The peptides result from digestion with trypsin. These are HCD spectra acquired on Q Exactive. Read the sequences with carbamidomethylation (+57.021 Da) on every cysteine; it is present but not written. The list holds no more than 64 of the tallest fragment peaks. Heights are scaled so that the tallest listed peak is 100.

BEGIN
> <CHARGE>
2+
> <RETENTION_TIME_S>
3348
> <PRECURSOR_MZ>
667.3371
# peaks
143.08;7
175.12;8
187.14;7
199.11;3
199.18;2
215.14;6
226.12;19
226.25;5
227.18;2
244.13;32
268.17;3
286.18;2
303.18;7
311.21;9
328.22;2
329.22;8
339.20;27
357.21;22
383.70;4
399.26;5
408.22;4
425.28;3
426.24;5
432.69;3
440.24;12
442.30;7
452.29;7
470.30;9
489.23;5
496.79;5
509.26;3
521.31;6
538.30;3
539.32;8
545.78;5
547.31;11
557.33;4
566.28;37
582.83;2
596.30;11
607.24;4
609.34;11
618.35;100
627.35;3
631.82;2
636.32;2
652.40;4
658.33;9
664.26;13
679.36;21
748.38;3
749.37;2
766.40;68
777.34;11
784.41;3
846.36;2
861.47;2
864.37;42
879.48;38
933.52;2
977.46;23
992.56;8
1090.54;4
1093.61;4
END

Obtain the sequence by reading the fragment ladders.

Precursor m/z 667.3371 at 2+ works out to 1332.660 Da neutral mass.

y ions in order from the C-terminus, measured from water plus a proton (19.018):
y1 175.12: +156.10 = R
y2 303.18: +128.06 = Q
y3 440.24: +137.06 = H
y4 607.24: +167.00 = S(+79.97)
y5 664.26: +57.02 = G
y6 777.34: +113.08 = L/I
y7 864.37: +87.03 = S
y8 977.46: +113.09 = L/I
y9 1090.54: +113.08 = L/I
From the end of the y ladder to the whole peptide (MH+): 243.13 = a gap that fits D + K, or R + S (order open)

b series, reading in from the N-terminus, initial value a proton (1.007):
b2 143.08: +142.07 = maybe A + A
b3 244.13: +101.05 = T
b4 357.21: +113.08 = L/I
b5 470.30: +113.09 = L/I
b6 557.33: +87.03 = S

These steps get as far as <142.07>TLLSLGS(ph)HQR, leaving the gaps open. L stands for leucine or isoleucine, which have the same mass.

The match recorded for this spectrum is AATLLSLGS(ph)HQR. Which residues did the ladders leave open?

Gap 142.07 -> AA (142.074)
The whole peptide comes to 1332.655 Da, against 1332.660 measured.

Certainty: 0.99
Annotated peaks:
b2 143.08
y1 175.12
internal TL-CO 187.14
internal LL-CO 199.18
internal TL 215.14
b3-H2O 226.12
internal LL 227.18
b3 244.13
internal ATL-H2O 268.17
internal ATL 286.18
y2 303.18
internal TLL 328.22
a4 329.22
b4-H2O 339.20
b4 357.21
y7-H3PO4^2 383.70
internal ATLL 399.26
y7^2 432.69
y3 440.24
a5 442.30
b5-H2O 452.29
b5 470.30
y8^2 489.23
y9-H3PO4^2 496.79
y4-H3PO4 509.26
b6-H2O 539.32
y9^2 545.78
y10-H3PO4^2 547.31
b6 557.33
y5-H3PO4 566.28
y11-H3PO4^2 582.83
y10^2 596.30
y4 607.24
parent-H3PO4^2 618.35
y11^2 631.82
b7-H2O 652.40
parent-H2O^2 658.33
y5 664.26
y6-H3PO4 679.36
y7-H3PO4 766.40
y6 777.34
y7-H2O 846.36
y7 864.37
y8-H3PO4 879.48
b10-H3PO4 933.52
y8 977.46
y9-H3PO4 992.56
y9 1090.54
y10-H3PO4 1093.61